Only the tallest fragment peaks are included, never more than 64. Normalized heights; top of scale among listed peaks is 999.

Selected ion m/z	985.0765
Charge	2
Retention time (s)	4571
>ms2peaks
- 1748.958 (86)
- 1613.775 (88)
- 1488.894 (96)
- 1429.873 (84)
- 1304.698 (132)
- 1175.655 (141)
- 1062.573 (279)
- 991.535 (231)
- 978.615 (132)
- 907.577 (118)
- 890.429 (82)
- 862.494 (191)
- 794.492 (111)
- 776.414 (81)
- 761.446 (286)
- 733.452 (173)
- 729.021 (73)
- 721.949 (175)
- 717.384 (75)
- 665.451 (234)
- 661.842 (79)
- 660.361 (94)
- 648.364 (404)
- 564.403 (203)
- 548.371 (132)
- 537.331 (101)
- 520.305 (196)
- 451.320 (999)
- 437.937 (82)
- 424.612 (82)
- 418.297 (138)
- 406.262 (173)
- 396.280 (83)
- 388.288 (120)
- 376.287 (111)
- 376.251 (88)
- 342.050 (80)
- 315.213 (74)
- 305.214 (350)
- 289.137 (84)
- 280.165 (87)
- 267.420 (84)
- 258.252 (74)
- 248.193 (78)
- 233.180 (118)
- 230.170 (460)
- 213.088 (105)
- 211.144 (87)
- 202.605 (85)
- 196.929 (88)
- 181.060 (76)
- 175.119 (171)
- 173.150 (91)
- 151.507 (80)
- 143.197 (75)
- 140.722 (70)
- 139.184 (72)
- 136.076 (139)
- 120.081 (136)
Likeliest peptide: [TMTpro]-TNQLTEALETIK[TMTpro]
P(correct): 0.99
Modifications: a TMTpro tag on the N-terminus and a TMTpro tag on K12 | Formula: C74[13C]14H151N17[15N]4O28 | Error: -0.2 ppm | Cleavages seen: 11 of 11 | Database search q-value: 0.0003 | From protein: Golgin B1 (Golgb1, G3V6A8) | Position in protein: 2415-2426 | Order taken from the database: none
Ions assigned: {"y1": 451.320, "y2": 564.403, "y3": 665.451, "y4": 794.492, "y5": 907.577, "y6": 978.615, "b1": 406.262, "b2": 520.305, "b3": 648.364, "b4": 761.446, "b5": 862.494, "b6": 991.535, "b7": 1062.573, "b8": 1175.655, "b9": 1304.698, "a4": 733.452, "cleaved tag": 305.214}

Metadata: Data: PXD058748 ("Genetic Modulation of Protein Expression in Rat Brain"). Origin (species): Rattus norvegicus. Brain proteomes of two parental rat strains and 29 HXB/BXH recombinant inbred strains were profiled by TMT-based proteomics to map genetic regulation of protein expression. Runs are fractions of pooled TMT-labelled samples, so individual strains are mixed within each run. Conditions of this sample: material: whole brain. The digesting enzyme was trypsin. The peptide ions were fragmented by HCD; the mass spectrometer was Orbitrap Fusion.